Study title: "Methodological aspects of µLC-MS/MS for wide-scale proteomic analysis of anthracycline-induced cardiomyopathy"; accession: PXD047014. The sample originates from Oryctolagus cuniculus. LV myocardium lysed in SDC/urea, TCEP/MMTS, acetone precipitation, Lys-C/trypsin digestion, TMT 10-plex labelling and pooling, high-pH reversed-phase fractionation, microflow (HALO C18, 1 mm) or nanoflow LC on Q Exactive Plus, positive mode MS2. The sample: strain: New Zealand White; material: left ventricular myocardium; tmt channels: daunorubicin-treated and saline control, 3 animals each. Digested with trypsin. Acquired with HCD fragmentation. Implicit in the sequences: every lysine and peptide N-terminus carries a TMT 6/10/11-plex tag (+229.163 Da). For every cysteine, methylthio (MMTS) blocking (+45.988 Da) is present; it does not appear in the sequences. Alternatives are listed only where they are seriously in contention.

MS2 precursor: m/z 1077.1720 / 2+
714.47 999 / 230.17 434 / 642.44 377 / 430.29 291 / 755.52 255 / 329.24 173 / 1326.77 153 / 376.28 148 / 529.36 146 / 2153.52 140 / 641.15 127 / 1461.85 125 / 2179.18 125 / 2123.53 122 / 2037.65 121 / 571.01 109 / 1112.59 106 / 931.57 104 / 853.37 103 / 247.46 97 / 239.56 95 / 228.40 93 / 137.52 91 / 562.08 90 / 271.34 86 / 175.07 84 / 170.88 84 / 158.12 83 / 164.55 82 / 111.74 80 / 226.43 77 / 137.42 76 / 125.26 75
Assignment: VTVLLGASQDLIPQLK
Certainty: secure
Not ruled out: -
PTMs: only the fixed ones; Theoretical neutral mass: 2152.3237 Da; Bond coverage: 8 of 15; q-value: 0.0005; Protein's organism: Oryctolagus cuniculus
Ions assigned:
714.47 999 y4 / 230.17 434 tag ion / 642.44 377 b4 / 430.29 291 b2 / 755.52 255 b5 / 329.24 173 b1 / 1326.77 153 b11 / 376.28 148 y1 / 529.36 146 b3 / 2153.52 140 ? / 641.15 127 ? / 1461.85 125 ? / 2179.18 125 ? / 2123.53 122 ? / 2037.65 121 ? / 571.01 109 ? / 1112.59 106 ? / 931.57 104 ? / 853.37 103 ? / 247.46 97 ? / 239.56 95 ? / 228.40 93 ? / 137.52 91 ? / 562.08 90 ? / 271.34 86 ? / 175.07 84 ? / 170.88 84 ? / 158.12 83 ? / 164.55 82 ? / 111.74 80 ? / 226.43 77 ? / 137.42 76 ? / 125.26 75 ?